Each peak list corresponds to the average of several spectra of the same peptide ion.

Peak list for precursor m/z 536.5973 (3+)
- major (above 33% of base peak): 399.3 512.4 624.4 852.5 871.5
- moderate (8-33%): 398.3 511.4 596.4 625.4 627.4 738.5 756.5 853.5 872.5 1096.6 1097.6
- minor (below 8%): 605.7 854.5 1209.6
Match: (+42.01)-AGRAPEIDEDLHSR (near certain, 99%)
Formula: C66H106N22O25
Theoretical neutral mass: 1606.7699 Da
Explained intensity: 96%
Order not shown by the fragments: A1-A4, P5-E6, H12-R14
Explained peaks: b6 at 624.4 | y7 at 871.5 | y3 at 399.3 | y4 at 512.4 | b8 at 852.5 | y5 at 627.4 | b4 at 398.3 | y6 at 756.5 | b10 at 1096.6 | b6 13C at 625.4 | a6 or b11-18(2+) at 596.4 | y6-18 at 738.5 | b8 13C at 853.5 | y7 13C at 872.5 | b10 13C at 1097.6 | b11 at 1209.6

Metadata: Sample origin: Zea mays. The peptide ions were fragmented by HCD. MS2 resolution: low (0.5 m/z tolerance).